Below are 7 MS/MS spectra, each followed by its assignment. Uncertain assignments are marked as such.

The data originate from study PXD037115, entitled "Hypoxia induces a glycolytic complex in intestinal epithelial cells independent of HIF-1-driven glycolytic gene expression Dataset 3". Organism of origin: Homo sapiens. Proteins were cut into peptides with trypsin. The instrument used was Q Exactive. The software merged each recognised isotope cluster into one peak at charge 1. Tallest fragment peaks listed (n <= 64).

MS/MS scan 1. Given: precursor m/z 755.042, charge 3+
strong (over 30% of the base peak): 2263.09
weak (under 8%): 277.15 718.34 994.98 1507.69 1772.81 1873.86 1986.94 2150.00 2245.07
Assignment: IYLTADNLVLNLQDESFTR, carrying a potassium ion in place of a proton (+37.956 Da) at an undetermined site
Certainty: low
Fragment annotation: b2 = 277.15, y15 = 1772.81, y16 = 1873.86, y17 = 1986.94, y18 = 2150.00, precursor = 2263.09

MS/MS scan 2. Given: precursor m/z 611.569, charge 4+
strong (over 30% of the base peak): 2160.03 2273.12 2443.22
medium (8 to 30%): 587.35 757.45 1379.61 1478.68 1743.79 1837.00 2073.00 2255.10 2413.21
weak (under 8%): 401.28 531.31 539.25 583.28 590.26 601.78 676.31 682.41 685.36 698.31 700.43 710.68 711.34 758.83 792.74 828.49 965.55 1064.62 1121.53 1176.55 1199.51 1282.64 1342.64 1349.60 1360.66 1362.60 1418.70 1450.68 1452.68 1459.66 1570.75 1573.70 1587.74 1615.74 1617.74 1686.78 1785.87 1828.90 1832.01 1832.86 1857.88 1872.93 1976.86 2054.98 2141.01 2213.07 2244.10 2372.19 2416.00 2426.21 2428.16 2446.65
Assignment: AVLSAEQLRDEEVHAGLGELLR + a potassium ion in place of a proton (+37.956 Da) (site open)
Certainty: fairly high
Fragment annotation: y3 = 401.28, b14^3 = 539.25, y5 = 587.35, y6 = 700.43, y7 = 757.45, y8 = 828.49, y9 = 965.55, y10 = 1064.62, y12-H2O = 1342.64, y12 = 1360.66, b12-NH3 = 1362.60, b12 = 1379.61, a13 = 1450.68, b13 = 1478.68, a14 = 1587.74, b14 = 1615.74, b15 = 1686.78, b16 = 1743.79, y16 = 1872.93, y18-H2O = 2054.98, y18 = 2073.00, y19 = 2160.03, y20-H2O = 2255.10, y20 = 2273.12, y21 = 2372.19, precursor = 2443.22

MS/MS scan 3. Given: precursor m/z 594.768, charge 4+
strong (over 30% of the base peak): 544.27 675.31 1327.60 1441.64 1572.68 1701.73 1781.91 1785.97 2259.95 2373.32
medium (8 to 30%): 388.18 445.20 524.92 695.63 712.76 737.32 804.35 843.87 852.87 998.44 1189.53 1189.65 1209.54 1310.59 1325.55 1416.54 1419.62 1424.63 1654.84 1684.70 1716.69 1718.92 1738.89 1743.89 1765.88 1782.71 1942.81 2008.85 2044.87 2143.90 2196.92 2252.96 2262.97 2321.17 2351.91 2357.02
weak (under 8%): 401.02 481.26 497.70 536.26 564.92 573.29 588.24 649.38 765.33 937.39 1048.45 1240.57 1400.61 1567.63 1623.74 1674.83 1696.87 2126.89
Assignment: SGKDGVMEMNSIEPAKETTTNV and a potassium ion in place of a proton (+37.956 Da), position not fixed by the fragments
Certainty: low
Fragment annotation: b4 = 388.18, b5 = 445.20, b6 = 544.27, b7 = 675.31, b8 = 804.35, y11 = 1240.57, y12-NH3 = 1310.59, y12 = 1327.60, b13 = 1416.54, y13-NH3 = 1424.63, y13 = 1441.64, b15-NH3 = 1567.63, y14 = 1572.68, y15-NH3 = 1684.70, y15 = 1701.73, b18 = 1942.81, b20-H2O = 2126.89

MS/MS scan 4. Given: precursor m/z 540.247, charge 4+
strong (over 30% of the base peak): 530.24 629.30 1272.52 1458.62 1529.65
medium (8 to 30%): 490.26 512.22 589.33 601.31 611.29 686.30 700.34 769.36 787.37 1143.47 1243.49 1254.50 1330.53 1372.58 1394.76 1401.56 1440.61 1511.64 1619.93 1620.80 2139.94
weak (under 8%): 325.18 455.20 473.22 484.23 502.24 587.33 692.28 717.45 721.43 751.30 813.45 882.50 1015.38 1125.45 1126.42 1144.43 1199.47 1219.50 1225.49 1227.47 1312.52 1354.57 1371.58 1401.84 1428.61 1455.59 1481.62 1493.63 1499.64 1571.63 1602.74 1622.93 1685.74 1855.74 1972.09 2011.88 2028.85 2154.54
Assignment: HTFSGVASVESSSGEAFHVGK and a potassium ion in place of a proton (+37.956 Da), position not fixed by the fragments
Certainty: fairly high
Fragment annotation: b4-H2O = 455.20, b4 = 473.22, a5 = 502.24, b5-H2O = 512.22, b5 = 530.24, y5 = 587.33, a6 = 601.31, b6-H2O = 611.29, b6 = 629.30, b14^2 = 686.30, b7 = 700.34, b8-H2O = 769.36, b8 = 787.37, y12-H2O = 1254.50, y12 = 1272.52, y13-NH3 = 1354.57, b14 = 1371.58, y14-H2O = 1440.61, y14 = 1458.62, y15-H2O = 1511.64, y15 = 1529.65, b16 = 1571.63, y17 = 1685.74, b18 = 1855.74, b20 = 2011.88

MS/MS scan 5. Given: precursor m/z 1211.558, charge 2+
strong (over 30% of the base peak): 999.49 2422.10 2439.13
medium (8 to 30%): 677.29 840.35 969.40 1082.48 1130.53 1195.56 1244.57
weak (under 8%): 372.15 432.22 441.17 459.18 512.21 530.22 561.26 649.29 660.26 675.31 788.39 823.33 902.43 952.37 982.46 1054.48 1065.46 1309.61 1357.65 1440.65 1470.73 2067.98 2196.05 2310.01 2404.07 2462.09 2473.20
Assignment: none found

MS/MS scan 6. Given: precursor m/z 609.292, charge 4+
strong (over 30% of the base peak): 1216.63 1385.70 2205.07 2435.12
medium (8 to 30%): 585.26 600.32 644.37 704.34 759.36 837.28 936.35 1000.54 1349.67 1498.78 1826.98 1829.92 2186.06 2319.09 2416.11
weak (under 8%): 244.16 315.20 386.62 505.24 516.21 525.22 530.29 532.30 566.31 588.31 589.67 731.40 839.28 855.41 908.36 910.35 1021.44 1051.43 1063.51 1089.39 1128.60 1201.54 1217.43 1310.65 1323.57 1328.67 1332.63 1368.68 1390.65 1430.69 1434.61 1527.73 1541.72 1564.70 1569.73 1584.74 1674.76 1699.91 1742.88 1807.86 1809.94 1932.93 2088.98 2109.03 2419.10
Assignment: DDPSQSANVLGEAQKLNDSQAPK + a sodium ion in place of a proton (+21.982 Da) (site open)
Certainty: fairly high
Fragment annotation: y2 = 244.16, y3 = 315.20, y5 = 530.29, PSQSAN internal = 585.26, y11^2 = 600.32, y7 = 759.36, y8-NH3 = 855.41, b9 = 936.35, y9 = 1000.54, y10 = 1128.60, y12-H2O = 1310.65, y12 = 1328.67, y13-NH3 = 1368.68, y13 = 1385.70, b14 = 1434.61, y14 = 1498.78, y22 = 2319.09

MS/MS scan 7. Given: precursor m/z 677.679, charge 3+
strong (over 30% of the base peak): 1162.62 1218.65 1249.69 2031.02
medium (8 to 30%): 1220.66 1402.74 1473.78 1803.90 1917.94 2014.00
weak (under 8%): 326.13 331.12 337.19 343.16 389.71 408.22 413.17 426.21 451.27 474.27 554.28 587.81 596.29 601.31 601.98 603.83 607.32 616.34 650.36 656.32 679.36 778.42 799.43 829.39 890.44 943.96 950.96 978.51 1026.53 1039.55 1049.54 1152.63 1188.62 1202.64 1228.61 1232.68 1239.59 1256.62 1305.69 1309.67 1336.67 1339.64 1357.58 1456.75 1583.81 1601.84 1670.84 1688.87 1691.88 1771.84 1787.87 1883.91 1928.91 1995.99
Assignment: not identified